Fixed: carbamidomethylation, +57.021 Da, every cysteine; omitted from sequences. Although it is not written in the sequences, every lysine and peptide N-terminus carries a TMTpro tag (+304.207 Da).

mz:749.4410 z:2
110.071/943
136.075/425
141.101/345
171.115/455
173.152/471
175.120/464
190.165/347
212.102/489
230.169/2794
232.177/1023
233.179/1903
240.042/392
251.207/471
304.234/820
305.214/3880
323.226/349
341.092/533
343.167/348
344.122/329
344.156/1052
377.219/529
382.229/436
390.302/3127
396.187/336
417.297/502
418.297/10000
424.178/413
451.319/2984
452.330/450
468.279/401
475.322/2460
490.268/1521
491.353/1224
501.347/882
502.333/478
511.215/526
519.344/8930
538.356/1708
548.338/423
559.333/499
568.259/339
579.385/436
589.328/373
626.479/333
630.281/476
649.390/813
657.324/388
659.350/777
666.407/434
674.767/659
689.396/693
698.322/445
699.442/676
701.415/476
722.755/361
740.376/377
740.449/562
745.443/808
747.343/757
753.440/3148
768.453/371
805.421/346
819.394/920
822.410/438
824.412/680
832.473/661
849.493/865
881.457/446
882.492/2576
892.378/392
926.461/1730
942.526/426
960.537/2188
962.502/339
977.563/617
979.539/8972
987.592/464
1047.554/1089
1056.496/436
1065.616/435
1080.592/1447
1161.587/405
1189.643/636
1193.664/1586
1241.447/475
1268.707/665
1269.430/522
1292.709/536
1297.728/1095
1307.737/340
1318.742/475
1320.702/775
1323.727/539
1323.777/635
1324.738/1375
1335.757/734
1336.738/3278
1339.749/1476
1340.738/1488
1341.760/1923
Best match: LTPESQSK
Match probability: 99%
Theoretical neutral mass: 1496.8696 Da; Share of listed intensity explained: 50%; Bond coverage: 7 of 7; Taxon: Homo sapiens; Order taken from the database: none
Ion assignments:
418.30	b1
979.54	y6
519.34	b2
305.21	cleaved tag
753.44	y4
390.30	a1
451.32	y1
882.49	y5
960.54	b6
538.36	y2
490.27	y6(2+)
1080.59	y7
491.35	a2
1047.55	b7
649.39	y3-17
745.44	b4
832.47	b5
740.45	parent-18(2+)
377.22	y4(2+)
666.41	y3
942.53	b6-18
962.50	y6-17

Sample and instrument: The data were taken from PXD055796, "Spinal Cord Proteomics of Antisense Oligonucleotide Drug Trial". The origin of the sample is Homo sapiens. The sample: run type: fraction series; material: spinal cord tissue; extract: high-pH reversed-phase peptide fraction; fraction: 87. The digest was prepared with trypsin. The measurements used Orbitrap Astral as the mass spectrometer and HCD for fragmentation.